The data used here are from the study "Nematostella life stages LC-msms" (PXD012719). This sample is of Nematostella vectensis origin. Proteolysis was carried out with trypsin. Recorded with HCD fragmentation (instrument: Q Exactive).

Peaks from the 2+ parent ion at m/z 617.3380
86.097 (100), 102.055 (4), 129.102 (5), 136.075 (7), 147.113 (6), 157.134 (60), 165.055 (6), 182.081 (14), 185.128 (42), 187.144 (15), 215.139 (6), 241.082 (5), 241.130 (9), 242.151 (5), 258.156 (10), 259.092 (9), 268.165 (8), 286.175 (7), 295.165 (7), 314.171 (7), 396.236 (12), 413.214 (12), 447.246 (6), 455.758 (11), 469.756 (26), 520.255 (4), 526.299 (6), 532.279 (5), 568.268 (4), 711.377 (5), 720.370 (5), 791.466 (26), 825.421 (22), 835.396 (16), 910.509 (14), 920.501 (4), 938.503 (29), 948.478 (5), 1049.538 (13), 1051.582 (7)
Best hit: ALEEPGTYILK
How sure: weak, 55%
Precursor neutral mass: 1232.661 Da
Annotated peaks: immonium L/I = 86.097 | immonium E = 102.055 | y1-18 = 129.102 | immonium Y = 136.075 | y1 = 147.113 | a2 = 157.134 | b2 = 185.128 | internal-EE-18 = 241.082 | internal-EE = 259.092 | a3 = 286.175 | b3 = 314.171 | y7^2+ = 396.236 | internal-PGTYI = 532.279 | y7 = 791.466 | y8 = 920.501